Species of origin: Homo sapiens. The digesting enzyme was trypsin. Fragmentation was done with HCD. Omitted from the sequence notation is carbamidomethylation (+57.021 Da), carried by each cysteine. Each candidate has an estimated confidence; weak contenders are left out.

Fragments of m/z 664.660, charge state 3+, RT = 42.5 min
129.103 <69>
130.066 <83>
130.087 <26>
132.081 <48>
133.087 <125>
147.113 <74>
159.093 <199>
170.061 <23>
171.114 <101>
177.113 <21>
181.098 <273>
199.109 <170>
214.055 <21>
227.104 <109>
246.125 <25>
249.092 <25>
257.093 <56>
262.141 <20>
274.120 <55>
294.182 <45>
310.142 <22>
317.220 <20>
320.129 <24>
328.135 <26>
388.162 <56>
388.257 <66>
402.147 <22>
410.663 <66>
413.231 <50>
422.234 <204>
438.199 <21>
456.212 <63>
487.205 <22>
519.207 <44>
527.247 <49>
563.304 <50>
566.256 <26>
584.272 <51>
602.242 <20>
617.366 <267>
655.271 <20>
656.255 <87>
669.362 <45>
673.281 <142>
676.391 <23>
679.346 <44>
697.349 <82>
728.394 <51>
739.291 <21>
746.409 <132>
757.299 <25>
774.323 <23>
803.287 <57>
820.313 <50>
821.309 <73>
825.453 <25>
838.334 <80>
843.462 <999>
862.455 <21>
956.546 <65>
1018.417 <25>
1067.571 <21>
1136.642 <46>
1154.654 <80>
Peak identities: y1 +K 147.11; y3 +GI 317.22; y4 +A 388.26; y6 +TQ 617.37; y7 +E 746.41; y8 +P 843.46; y8(2+) 422.23; y9 +L 956.55; y11 +PT 1154.65; b2 +WS 274.12; b3 +N 388.16; b4 +M 519.21; b7 +ATM(+15.99) 838.33; y1-18 129.10; y1-17 130.09; y7-18 728.39; y8-18 825.45; y8-18(2+) 413.23; y11-18 1136.64; b6-18 673.28; b7-64 774.32; b7-18 820.31; b7-17 821.31; b9-18 1018.42; a2 246.13; int(GI) 171.11; int(PT-18) 181.10; int(PT) 199.11; int(PE) 227.10; int(TM(+15.99)) 249.09; int(ATM(+15.99)) 320.13; int(PETQ) 456.21; int(PETQA) 527.25; int(PETQAG) 584.27; imm W 159.09
Best hit: WSNMATM(+15.99)PTLPETQAGIK
Assignment confidence: confident
Next best: none close
Intensity explained: 77%; Measured neutral mass: 1990.958 Da; Residues whose order the peaks leave open: W1-S2, A5-M7, P8-T9, T13-Q14, G16-I17